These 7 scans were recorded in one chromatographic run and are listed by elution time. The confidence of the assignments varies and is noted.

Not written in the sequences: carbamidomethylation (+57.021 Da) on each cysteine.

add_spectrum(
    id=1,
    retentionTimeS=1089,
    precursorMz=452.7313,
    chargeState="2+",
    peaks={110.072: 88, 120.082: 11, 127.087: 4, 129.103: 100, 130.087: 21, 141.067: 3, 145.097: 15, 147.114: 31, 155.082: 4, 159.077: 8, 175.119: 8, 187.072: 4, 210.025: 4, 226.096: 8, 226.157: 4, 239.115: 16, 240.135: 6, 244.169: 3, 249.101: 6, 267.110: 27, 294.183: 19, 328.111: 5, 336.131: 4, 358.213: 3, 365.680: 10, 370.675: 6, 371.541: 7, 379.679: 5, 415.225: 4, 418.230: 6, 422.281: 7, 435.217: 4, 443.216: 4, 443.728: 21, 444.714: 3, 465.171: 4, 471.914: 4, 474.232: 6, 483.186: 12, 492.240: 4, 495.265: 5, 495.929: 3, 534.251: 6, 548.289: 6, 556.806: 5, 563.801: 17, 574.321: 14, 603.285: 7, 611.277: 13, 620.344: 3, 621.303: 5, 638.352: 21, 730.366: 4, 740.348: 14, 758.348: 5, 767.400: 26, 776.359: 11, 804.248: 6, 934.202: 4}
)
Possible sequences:
#1 HESEKFK (prob. 75%)
#2 anything else (prob. 25%)
Fragment assignments:
  147.114 y_1
  294.183 y_2
  422.281 y_3
  638.352 y_5
  767.400 y_6
  267.110 b_2
  483.186 b_4
  611.277 b_5
  758.348 b_6
  379.679 b_6^2
  129.103 y_1-H2O
  130.087 y_1-NH3
  620.344 y_5-H2O
  249.101 b_2-H2O
  336.131 b_3-H2O
  465.171 b_4-H2O
  740.348 b_6-H2O
  370.675 b_6-H2O^2
  239.115 a_2
  443.728 precursor-H2O^2
  110.072 imm. H
  120.082 imm. F

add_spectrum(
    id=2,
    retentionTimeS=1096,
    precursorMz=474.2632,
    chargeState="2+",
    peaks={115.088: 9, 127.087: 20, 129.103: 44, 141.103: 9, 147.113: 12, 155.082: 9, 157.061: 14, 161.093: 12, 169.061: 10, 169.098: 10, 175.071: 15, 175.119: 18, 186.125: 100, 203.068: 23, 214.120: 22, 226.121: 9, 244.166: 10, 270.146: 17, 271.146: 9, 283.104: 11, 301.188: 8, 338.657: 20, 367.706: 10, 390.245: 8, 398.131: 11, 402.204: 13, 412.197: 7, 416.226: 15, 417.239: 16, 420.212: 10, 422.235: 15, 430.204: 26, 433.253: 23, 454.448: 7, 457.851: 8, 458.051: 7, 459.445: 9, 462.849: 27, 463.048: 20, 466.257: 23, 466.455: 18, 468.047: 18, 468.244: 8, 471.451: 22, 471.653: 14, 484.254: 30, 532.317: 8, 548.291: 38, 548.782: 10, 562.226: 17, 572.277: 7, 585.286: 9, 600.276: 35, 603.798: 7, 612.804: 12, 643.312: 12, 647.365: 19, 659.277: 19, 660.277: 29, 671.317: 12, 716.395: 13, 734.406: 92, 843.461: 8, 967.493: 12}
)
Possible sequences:
#1 NVSVKEGSK (prob. 80%)
#2 anything else (prob. 20%)
Fragment assignments:
  147.113 y_1
  420.212 y_4
  647.365 y_6
  734.406 y_7
  367.706 y_7^2
  417.239 y_8^2
  214.120 b_2
  129.103 y_1-H2O
  402.204 y_4-H2O
  716.395 y_7-H2O
  186.125 a_2

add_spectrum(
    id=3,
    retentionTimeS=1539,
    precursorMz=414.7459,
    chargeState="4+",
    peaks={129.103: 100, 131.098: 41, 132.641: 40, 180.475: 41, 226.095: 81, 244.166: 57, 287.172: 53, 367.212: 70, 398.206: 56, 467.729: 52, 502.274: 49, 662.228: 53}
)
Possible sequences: no reliable match

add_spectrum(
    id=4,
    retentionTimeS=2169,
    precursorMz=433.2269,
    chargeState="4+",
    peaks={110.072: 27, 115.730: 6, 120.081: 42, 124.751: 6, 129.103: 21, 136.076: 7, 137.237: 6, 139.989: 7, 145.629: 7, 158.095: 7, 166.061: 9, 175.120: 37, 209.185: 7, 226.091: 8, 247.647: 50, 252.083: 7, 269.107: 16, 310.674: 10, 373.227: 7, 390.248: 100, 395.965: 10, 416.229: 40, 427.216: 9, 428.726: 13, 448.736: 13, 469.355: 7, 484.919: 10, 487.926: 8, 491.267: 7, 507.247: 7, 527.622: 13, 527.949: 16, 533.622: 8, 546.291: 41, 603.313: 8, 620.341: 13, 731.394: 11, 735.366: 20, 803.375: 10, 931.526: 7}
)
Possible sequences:
#1 MHTWRLAVDTERSK (prob. 90%)
Fragment assignments:
  390.248 y_3
  620.341 y_5
  310.674 y_5^2
  735.366 y_6
  731.394 y_12^2
  487.926 y_12^3
  533.622 y_13^3
  269.107 b_2
  448.736 b_7^2
  129.103 y_1-H2O
  373.227 y_3-NH3
  603.313 y_5-NH3
  428.726 precursor-H2O^4
  110.072 imm. H

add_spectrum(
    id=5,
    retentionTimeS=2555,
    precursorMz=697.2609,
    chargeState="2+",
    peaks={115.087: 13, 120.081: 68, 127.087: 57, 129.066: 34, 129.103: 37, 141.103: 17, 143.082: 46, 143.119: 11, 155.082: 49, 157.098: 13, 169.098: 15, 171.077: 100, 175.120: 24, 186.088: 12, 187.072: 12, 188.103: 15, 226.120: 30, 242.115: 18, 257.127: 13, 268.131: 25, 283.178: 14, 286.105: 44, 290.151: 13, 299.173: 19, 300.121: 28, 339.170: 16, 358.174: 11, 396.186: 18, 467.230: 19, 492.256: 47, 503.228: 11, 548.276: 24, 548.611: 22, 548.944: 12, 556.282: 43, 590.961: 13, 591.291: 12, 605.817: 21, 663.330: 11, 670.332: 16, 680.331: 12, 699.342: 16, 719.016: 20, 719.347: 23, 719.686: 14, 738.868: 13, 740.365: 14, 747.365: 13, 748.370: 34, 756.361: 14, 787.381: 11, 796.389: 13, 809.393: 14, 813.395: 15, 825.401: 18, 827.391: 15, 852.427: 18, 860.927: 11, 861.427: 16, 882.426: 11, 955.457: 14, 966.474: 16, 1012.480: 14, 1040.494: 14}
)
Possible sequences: no confident match

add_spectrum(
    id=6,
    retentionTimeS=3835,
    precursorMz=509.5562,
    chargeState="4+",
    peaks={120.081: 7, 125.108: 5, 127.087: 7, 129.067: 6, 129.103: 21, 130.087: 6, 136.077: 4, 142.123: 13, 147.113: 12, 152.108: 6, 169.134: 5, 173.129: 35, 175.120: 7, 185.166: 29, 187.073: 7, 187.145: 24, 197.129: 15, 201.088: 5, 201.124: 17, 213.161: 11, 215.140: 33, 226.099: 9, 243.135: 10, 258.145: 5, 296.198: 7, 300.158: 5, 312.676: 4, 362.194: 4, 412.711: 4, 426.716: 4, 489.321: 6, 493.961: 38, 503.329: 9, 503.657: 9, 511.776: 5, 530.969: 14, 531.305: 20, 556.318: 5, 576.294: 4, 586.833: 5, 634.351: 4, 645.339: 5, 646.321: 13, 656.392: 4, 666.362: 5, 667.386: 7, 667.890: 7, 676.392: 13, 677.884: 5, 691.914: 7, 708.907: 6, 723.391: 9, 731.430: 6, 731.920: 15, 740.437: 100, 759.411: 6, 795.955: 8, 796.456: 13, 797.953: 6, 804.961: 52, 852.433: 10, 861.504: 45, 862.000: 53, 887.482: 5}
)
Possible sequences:
#1 LTVIEPAIERPLRDTALK (prob. 90%)
Fragment assignments:
  147.113 y_1
  656.392 y_11^2
  691.914 y_12^2
  740.437 y_13^2
  493.961 y_13^3
  804.961 y_14^2
  861.504 y_15^2
  215.140 b_2
  129.103 y_1-H2O
  130.087 y_1-NH3
  731.430 y_13-H2O^2
  731.920 y_13-NH3^2
  795.955 y_14-H2O^2
  197.129 b_2-H2O
  296.198 b_3-H2O
  187.145 a_2
  173.129 int. TV-CO
  185.166 int. VI-CO
  201.124 int. TV
  213.161 int. VI
  243.135 int. IE
  796.456 y_14-H2O^2 M+1
  862.000 y_15^2 M+1

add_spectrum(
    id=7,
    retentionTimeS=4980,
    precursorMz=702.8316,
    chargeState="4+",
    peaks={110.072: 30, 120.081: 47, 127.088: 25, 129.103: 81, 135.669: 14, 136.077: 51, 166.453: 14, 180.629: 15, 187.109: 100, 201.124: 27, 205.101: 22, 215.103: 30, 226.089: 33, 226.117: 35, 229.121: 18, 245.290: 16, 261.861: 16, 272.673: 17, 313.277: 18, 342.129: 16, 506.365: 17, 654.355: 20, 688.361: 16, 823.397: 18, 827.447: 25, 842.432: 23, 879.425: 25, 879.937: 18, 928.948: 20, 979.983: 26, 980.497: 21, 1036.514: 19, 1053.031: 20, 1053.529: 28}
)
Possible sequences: unidentified

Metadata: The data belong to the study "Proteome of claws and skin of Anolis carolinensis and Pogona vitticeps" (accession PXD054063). Species in the dataset: Anolis carolinensis and Pogona vitticeps. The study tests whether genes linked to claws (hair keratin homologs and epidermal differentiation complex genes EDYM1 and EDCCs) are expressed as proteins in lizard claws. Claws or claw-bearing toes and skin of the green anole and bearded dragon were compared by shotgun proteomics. Conditions of this sample: material: back skin. Digestion: trypsin. Acquisition details: instrument Orbitrap Exploris 480, fragmentation HCD.